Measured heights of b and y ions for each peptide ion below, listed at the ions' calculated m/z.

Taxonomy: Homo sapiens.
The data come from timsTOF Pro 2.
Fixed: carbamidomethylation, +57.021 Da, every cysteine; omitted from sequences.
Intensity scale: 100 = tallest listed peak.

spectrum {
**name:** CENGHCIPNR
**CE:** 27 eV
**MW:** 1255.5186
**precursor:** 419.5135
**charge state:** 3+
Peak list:
289.162=19 (y2)
386.215=93 (y3)
398.698=19 (y6++)
427.208=25 (y7++)
461.145=12 (b4)
484.230=21 (y8++)
499.299=34 (y4)
598.204=2 (b5)
659.329=100 (y5)
758.234=17 (b6)
796.388=5 (y6)
853.410=14 (y7)
967.453=12 (y8)
}

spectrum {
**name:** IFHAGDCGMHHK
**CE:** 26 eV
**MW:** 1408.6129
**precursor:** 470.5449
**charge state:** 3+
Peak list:
284.172=46 (y2)
385.165=100 (y6++)
398.219=59 (b3)
401.171=58 (b7++)
421.231=56 (y3)
442.679=46 (y7++)
552.271=32 (y4)
575.237=58 (y10++)
609.293=46 (y5)
641.304=47 (b6)
769.323=46 (y6)
884.350=46 (y7)
941.372=44 (y8)
1012.409=35 (y9)
}

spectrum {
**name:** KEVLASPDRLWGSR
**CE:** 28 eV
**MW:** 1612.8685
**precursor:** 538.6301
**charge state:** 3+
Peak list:
319.172=37 (y3)
493.762=61 (y8++)
537.278=43 (y9++)
572.797=80 (y10++)
618.336=32 (y5)
629.339=100 (y11++)
678.873=41 (y12++)
743.394=85 (y13++)
}

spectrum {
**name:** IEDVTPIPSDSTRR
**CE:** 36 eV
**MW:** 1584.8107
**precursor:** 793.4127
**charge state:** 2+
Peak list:
331.220=59 (y2)
358.161=100 (b3)
457.229=51 (b4)
519.300=55 (y4)
558.277=24 (b5)
655.330=39 (b6)
768.414=63 (b7)
818.411=87 (y7)
865.467=10 (b8)
1028.548=38 (y9)
1067.526=53 (b10)
1129.596=75 (y10)
1411.706=51 (b13)
}

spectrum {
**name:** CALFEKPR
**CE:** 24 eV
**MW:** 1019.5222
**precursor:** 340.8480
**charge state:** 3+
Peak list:
232.075=36 (b2)
272.172=37 (y2)
338.692=44 (y5++)
345.159=32 (b3)
400.267=29 (y3)
529.309=82 (y4)
676.378=100 (y5)
789.462=31 (y6)
}

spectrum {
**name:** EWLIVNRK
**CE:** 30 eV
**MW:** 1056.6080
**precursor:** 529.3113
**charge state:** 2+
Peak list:
316.129=16 (b2)
417.257=25 (y3)
429.213=5 (b3)
516.325=52 (y4)
542.297=3 (b4)
629.409=76 (y5)
742.493=100 (y6)
928.573=4 (y7)
}

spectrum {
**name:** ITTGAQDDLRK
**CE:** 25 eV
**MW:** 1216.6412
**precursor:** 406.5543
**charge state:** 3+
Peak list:
387.709=37 (y6++)
416.298=65 (y3)
423.227=33 (y7++)
451.738=31 (y8++)
502.262=21 (y9++)
531.325=21 (y4)
646.352=100 (y5)
774.410=29 (y6)
845.448=16 (y7)
902.469=54 (y8)
1003.517=5 (y9)
}

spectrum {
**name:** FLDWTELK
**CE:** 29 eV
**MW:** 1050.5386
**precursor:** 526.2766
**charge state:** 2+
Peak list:
260.197=67 (y2)
490.287=100 (y4)
663.314=71 (b5)
676.366=22 (y5)
791.393=92 (y6)
792.356=32 (b6)
904.477=83 (y7)
}

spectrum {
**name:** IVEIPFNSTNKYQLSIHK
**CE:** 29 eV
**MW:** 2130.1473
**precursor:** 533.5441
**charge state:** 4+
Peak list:
284.172=32 (y2)
397.256=76 (y3)
484.288=46 (y4)
552.339=62 (b5)
597.372=62 (y5)
659.859=100 (y11++)
716.881=78 (y12++)
725.430=60 (y6)
790.415=81 (y13++)
838.941=39 (y14++)
888.494=52 (y7)
1130.632=12 (y9)
}

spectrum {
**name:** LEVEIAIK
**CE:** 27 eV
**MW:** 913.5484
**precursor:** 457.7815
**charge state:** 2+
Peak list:
243.134=16 (b2)
260.197=23 (y2)
331.234=26 (y3)
342.202=54 (b3)
444.318=34 (y4)
471.245=16 (b4)
573.361=45 (y5)
584.329=4 (b5)
655.366=10 (b6)
672.429=100 (y6)
801.472=77 (y7)
}

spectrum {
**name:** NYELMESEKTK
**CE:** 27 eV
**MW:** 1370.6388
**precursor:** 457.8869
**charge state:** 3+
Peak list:
248.160=19 (y2)
253.153=43 (y4++)
278.114=38 (b2)
376.255=55 (y3)
407.156=31 (b3)
426.710=26 (y7++)
483.252=29 (y8++)
505.298=57 (y4)
520.240=13 (b4)
592.330=57 (y5)
721.373=100 (y6)
852.413=7 (y7)
965.497=23 (y8)
1094.540=5 (y9)
}

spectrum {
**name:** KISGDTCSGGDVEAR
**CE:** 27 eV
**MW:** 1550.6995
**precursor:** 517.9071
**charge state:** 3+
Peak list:
237.637=19 (y4++)
242.186=19 (b2)
246.156=19 (y2)
295.151=19 (y5++)
329.218=17 (b3)
375.199=28 (y3)
386.240=31 (b4)
474.267=29 (y4)
475.703=25 (y9++)
501.267=59 (b5)
589.261=10 (b12++)
589.294=54 (y5)
602.314=46 (b6)
612.251=25 (y12++)
646.315=100 (y6)
689.301=8 (b14++)
703.337=62 (y7)
762.345=30 (b7)
790.369=48 (y8)
849.377=9 (b8)
906.399=10 (b9)
950.400=2 (y9)
1078.447=5 (b11)
}